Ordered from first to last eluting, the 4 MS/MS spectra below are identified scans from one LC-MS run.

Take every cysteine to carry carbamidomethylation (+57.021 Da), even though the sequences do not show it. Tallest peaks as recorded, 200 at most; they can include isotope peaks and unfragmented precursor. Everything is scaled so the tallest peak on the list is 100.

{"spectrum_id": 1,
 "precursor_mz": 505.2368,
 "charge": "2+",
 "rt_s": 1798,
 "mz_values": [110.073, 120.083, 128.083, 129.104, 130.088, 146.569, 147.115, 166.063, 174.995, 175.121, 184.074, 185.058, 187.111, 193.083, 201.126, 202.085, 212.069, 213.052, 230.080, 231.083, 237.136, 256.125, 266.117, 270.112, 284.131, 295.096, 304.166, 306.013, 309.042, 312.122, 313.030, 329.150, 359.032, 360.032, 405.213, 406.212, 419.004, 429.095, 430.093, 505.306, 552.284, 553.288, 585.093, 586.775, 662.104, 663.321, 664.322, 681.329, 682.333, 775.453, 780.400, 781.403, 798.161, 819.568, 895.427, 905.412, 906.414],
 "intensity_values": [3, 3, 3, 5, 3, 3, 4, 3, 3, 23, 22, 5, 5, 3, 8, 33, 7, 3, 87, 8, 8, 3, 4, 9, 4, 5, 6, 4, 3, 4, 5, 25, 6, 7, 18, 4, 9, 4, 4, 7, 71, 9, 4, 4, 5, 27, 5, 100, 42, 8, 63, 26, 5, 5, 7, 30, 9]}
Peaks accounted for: [(175.121, "y1 +R"), (304.166, "y2 +E"), (405.213, "y3 +T"), (552.284, "y4 +F"), (681.329, "y5 +E"), (780.400, "y6 +V"), (895.427, "y7 +D"), (230.080, "b2 +ND"), (329.150, "b3 +V"), (663.321, "y5-H2O"), (212.069, "b2-H2O"), (213.052, "b2-NH3"), (312.122, "b3-NH3"), (202.085, "a2"), (120.083, "F immonium"), (231.083, "b2 iso1"), (553.288, "y4 iso1"), (664.322, "y5-H2O iso1"), (682.333, "y5 iso1"), (781.403, "y6 iso1")]
Peptide: NDVEFTER - almost certain, 99%
Molecular formula: C42H64N12O17; Calculated mass: 1008.4512 Da; Matched intensity: 71%; Order taken from the database: none

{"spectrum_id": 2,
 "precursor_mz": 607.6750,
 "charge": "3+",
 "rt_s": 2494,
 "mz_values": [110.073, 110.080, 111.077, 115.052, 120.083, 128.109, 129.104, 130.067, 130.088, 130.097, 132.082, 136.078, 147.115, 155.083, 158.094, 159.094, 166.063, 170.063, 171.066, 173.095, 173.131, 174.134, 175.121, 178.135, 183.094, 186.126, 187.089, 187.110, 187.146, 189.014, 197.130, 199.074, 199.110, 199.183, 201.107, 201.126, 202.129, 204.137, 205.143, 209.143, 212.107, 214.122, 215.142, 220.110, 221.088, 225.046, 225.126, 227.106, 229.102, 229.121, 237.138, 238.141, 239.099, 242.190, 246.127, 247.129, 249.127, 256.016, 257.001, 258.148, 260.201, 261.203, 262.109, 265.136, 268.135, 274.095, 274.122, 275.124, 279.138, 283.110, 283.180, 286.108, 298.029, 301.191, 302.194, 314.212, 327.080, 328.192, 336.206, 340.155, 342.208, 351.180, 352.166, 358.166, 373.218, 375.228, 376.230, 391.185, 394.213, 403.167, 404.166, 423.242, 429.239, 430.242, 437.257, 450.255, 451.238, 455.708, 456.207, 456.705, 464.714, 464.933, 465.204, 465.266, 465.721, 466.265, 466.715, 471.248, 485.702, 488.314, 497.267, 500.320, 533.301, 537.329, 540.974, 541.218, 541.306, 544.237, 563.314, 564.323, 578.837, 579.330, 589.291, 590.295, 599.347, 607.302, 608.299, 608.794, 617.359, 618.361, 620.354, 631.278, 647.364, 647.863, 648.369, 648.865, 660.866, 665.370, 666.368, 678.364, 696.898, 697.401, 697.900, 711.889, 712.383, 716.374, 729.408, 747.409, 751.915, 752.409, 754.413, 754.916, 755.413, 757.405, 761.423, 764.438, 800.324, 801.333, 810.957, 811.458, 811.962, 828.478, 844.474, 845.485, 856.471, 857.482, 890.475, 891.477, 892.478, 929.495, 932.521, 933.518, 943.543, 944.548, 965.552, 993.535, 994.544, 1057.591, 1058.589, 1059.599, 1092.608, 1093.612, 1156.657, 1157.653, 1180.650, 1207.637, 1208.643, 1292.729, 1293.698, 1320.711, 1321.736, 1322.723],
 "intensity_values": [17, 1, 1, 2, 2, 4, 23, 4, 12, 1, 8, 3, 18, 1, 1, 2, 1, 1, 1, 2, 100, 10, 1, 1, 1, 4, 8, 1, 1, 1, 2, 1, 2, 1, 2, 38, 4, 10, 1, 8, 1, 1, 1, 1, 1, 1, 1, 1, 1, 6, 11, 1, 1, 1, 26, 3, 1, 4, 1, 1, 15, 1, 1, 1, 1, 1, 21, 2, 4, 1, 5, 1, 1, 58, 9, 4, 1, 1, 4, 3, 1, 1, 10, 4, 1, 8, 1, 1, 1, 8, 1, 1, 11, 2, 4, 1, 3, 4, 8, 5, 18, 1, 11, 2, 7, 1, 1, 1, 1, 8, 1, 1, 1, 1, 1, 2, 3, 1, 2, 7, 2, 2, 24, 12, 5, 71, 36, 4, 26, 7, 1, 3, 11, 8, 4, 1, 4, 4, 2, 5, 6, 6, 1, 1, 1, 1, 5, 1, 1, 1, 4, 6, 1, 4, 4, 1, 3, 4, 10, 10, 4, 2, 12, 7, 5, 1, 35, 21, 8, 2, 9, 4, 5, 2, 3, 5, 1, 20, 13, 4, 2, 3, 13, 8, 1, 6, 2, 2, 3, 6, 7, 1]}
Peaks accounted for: [(147.115, "y1 +K"), (204.137, "y2 +G"), (301.191, "y3 +P"), (844.474, "y9"), (943.543, "y10 +V"), (1057.591, "y11 +N"), (1156.657, "y12 +V"), (578.837, "y12(2+)"), (647.364, "y13(2+) +H"), (696.898, "y14(2+) +V"), (754.413, "y15(2+) +D"), (810.957, "y16(2+) +L"), (540.974, "y16(3+)"), (201.126, "b2 +SI"), (314.212, "b3 +L"), (429.239, "b4 +D"), (665.370, "b6 +VH"), (764.438, "b7 +V"), (129.104, "y1-H2O"), (130.088, "y1-NH3"), (186.126, "y2-H2O"), (187.110, "y2-NH3"), (283.180, "y3-H2O"), (751.915, "b15-H2O(2+)"), (752.409, "b15-NH3(2+)"), (173.131, "a2"), (115.052, "int. GG"), (155.083, "int. PG"), (197.130, "int. VP"), (209.143, "int. VH-CO"), (214.122, "int. VN"), (229.121, "int. LD"), (237.138, "int. VH"), (328.192, "int. LDV"), (336.206, "int. VHV"), (342.208, "int. ILD"), (351.180, "int. HVN"), (352.166, "int. DVH"), (450.255, "int. VHVN"), (451.238, "int. DVHV"), (110.073, "H immonium"), (111.077, "H immonium iso1"), (174.134, "a2 iso1"), (202.129, "b2 iso1"), (238.141, "int. VH iso1"), (302.194, "y3 iso1"), (430.242, "b4 iso1"), (647.863, "y13(2+) iso1"), (648.369, "y13(2+) iso2"), (648.865, "y13(2+) iso3"), (666.368, "b6 iso1"), (697.401, "y14(2+) iso1"), (697.900, "y14(2+) iso2"), (754.916, "y15(2+) iso1"), (755.413, "y15(2+) iso2"), (811.458, "y16(2+) iso1"), (811.962, "y16(2+) iso2"), (944.548, "y10 iso1"), (1058.589, "y11 iso1"), (1059.599, "y11 iso2"), (1157.653, "y12 iso1")]
Peptide: SILDVHVNVGGRSSVPGK - almost certain, 99%
Molecular formula: C78H133N25O25; Calculated mass: 1819.9904 Da; Matched intensity: 46%; Order taken from the database: S1-I2, G10-V15

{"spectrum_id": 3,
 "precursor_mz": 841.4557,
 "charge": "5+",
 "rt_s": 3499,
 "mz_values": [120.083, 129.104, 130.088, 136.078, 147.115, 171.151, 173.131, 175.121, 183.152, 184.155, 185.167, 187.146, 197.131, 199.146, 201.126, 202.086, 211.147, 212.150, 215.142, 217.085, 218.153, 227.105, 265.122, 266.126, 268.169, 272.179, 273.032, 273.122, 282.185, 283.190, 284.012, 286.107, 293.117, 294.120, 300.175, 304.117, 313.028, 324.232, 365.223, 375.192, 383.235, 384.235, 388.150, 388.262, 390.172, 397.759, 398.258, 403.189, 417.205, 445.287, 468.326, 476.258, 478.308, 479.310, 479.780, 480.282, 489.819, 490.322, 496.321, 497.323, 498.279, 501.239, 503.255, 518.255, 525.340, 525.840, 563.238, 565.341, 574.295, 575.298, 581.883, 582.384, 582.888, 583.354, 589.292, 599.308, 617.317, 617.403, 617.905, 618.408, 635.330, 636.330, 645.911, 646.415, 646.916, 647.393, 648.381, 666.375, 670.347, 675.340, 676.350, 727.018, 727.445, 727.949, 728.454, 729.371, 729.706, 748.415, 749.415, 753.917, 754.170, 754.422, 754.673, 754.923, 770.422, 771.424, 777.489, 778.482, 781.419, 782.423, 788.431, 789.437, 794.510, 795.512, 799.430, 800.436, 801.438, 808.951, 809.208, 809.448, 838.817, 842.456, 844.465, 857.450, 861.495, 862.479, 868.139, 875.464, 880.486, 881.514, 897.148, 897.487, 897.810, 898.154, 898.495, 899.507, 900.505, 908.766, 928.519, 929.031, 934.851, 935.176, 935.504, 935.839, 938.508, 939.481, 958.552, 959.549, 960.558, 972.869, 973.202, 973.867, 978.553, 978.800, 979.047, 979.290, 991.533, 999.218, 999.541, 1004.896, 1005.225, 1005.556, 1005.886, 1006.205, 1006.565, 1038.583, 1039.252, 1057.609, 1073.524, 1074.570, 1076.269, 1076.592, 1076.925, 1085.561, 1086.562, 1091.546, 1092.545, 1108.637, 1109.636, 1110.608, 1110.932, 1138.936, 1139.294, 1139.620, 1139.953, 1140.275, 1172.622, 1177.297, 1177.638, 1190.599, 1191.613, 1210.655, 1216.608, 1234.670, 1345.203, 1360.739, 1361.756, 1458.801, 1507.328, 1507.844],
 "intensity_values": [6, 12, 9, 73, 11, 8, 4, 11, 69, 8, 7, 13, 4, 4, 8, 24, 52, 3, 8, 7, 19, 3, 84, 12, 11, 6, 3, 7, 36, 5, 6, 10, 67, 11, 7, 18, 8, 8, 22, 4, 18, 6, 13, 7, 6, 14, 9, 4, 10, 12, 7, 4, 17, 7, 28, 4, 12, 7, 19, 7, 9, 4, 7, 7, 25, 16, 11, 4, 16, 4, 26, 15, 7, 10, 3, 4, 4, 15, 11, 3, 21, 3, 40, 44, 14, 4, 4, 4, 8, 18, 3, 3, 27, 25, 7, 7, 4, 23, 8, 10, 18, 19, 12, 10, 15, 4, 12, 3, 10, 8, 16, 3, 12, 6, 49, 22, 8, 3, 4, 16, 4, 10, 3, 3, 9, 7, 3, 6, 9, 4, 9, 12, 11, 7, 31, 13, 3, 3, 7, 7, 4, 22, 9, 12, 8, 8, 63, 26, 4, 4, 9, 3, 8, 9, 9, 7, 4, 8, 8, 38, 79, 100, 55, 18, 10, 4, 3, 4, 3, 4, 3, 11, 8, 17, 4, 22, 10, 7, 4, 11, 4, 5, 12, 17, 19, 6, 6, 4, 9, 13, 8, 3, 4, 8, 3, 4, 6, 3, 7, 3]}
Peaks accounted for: [(1108.637, "y18(2+)"), (935.176, "y24(3+)"), (1458.801, "y25(2+) +I"), (972.869, "y25(3+)"), (1507.328, "y26(2+) +P"), (1005.225, "y26(3+)"), (1076.592, "y28(3+) +DV"), (1139.294, "y30(3+) +ST"), (1210.655, "y32(3+) +TL"), (293.117, "b2 +YE"), (390.172, "b3 +P"), (503.255, "b4 +L"), (574.295, "b5 +A"), (675.340, "b6 +T"), (788.431, "b7 +L"), (875.464, "b8 +S"), (1091.546, "b10 +TD"), (1190.599, "b11 +V"), (770.422, "b7-H2O"), (857.450, "b8-H2O"), (1073.524, "b10-H2O"), (1085.561, "b21-NH3(2+)"), (265.122, "a2"), (282.185, "int. PLA"), (286.107, "int. STD-H2O"), (304.117, "int. STD"), (324.232, "int. PIL"), (383.235, "int. PLAT"), (403.189, "int. STDV"), (136.078, "Y immonium"), (266.126, "a2 iso1"), (283.190, "int. PLA iso1"), (294.120, "b2 iso1"), (384.235, "int. PLAT iso1"), (575.298, "b5 iso1"), (771.424, "b7-H2O iso1"), (789.437, "b7 iso1"), (935.504, "y24(3+) iso1"), (935.839, "y24(3+) iso2"), (973.202, "y25(3+) iso1"), (1005.556, "y26(3+) iso1"), (1005.886, "y26(3+) iso2"), (1076.925, "y28(3+) iso1"), (1092.545, "b10 iso1"), (1139.620, "y30(3+) iso1"), (1139.953, "y30(3+) iso2"), (1191.613, "b11 iso1")]
Peptide: YEPLATLSTDVPILSCGGLAKRWLVPGWRLGWILIHD - highly likely, 90%
Molecular formula: C197H304N50O50S; Calculated mass: 4202.2503 Da; Matched intensity: 35%; Order taken from the database: Y1-E2, L14-L19, A20-D37

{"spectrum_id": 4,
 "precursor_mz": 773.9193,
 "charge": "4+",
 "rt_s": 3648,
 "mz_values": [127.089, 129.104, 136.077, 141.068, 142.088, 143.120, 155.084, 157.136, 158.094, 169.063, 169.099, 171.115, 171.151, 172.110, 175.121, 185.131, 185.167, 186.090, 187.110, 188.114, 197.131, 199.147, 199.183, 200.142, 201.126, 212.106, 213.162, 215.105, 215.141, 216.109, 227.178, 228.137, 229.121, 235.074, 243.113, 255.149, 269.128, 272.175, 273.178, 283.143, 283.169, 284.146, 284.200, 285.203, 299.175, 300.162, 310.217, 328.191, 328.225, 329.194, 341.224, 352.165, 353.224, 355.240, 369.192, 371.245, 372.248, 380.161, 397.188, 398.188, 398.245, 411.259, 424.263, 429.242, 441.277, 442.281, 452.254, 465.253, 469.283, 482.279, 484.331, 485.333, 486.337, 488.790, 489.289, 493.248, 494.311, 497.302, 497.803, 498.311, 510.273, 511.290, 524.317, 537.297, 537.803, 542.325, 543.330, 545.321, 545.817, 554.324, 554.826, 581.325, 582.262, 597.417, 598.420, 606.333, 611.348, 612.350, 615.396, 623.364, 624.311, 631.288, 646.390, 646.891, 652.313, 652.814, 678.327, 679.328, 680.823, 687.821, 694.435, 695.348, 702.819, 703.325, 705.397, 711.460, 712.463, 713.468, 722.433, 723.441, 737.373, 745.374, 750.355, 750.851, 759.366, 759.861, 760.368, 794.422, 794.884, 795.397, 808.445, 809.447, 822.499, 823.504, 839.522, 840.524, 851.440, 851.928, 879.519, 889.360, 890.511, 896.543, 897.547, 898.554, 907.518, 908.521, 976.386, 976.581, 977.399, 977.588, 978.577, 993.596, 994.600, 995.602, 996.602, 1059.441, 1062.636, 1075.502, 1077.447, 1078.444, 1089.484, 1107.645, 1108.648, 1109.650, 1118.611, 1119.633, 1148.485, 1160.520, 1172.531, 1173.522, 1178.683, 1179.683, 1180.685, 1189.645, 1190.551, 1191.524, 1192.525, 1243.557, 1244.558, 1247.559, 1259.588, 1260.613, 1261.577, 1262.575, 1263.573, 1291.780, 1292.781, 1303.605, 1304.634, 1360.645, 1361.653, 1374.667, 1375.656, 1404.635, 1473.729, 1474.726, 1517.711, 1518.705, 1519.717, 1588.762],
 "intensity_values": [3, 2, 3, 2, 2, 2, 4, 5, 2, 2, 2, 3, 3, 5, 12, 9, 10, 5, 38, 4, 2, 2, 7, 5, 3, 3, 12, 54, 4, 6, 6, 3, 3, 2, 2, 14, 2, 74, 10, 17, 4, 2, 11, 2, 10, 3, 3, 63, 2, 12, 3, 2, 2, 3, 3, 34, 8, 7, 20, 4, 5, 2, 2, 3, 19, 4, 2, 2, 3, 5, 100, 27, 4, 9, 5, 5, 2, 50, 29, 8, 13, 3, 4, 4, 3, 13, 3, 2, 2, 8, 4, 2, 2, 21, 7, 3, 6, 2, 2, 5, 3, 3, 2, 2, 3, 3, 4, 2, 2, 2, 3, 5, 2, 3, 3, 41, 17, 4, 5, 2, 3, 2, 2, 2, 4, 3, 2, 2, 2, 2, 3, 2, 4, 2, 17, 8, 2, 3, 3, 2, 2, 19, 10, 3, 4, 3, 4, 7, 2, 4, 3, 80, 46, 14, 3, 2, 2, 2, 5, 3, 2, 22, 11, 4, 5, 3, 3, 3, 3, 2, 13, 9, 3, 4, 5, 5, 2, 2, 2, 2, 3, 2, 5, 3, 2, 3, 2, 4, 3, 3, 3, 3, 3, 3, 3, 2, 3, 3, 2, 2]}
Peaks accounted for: [(175.121, "y1 +R"), (272.175, "y2 +P"), (371.245, "y3 +V"), (484.331, "y4 +L"), (597.417, "y5 +I"), (711.460, "y6 +N"), (839.522, "y7 +Q"), (896.543, "y8 +G"), (993.596, "y9 +P"), (497.302, "y9(2+)"), (1107.645, "y10 +N"), (554.324, "y10(2+)"), (1178.683, "y11 +A"), (646.390, "y12(2+) +L"), (213.162, "b2 +VI"), (158.094, "y1-NH3"), (255.149, "y2-NH3"), (694.435, "y6-NH3"), (822.499, "y7-NH3"), (879.519, "y8-NH3"), (488.790, "y9-NH3(2+)"), (581.325, "y11-NH3(2+)"), (185.167, "a2"), (127.089, "int. PG-CO"), (143.120, "int. AV-CO"), (155.084, "int. PG"), (157.136, "int. AI-CO"), (171.115, "int. AV"), (185.131, "int. AI"), (186.090, "int. AN"), (197.131, "int. VP"), (199.183, "int. IL-CO"), (200.142, "int. NI-CO"), (201.126, "int. ID-CO"), (212.106, "int. NP"), (215.141, "int. LT"), (227.178, "int. IL"), (228.137, "int. NI"), (229.121, "int. ID"), (243.113, "int. QN"), (269.128, "int. NPG"), (283.143, "int. ANP"), (284.200, "int. LAV"), (299.175, "int. LAN"), (310.217, "int. LVP"), (328.225, "int. ILT"), (341.224, "int. NIL"), (355.240, "int. AVLA"), (397.188, "int. NPGQ"), (398.245, "int. VLAN"), (469.283, "int. QNIL"), (510.273, "int. PGQNI"), (273.178, "y2 iso1"), (284.146, "int. ANP iso1"), (285.203, "int. LAV iso1"), (372.248, "y3 iso1"), (398.188, "int. NPGQ iso1"), (485.333, "y4 iso1"), (486.337, "y4 iso2"), (489.289, "y9-NH3(2+) iso1"), (497.803, "y9(2+) iso1"), (554.826, "y10(2+) iso1"), (598.420, "y5 iso1"), (646.891, "y12(2+) iso1"), (712.463, "y6 iso1"), (713.468, "y6 iso2"), (823.504, "y7-NH3 iso1"), (840.524, "y7 iso1"), (897.547, "y8 iso1"), (898.554, "y8 iso2"), (994.600, "y9 iso1"), (995.602, "y9 iso2"), (996.602, "y9 iso3"), (1108.648, "y10 iso1"), (1109.650, "y10 iso2"), (1179.683, "y11 iso1"), (1180.685, "y11 iso2")]
Peptide: VILTSGCSQAIDLCLAVLANPGQNILVPR - highly likely, 90%
Molecular formula: C134H230N38O41S2; Calculated mass: 3091.6522 Da; Matched intensity: 63%; Order taken from the database: V1-I2, L3-V17

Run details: Organism: Homo sapiens. The technique used to fragment the peptides was HCD.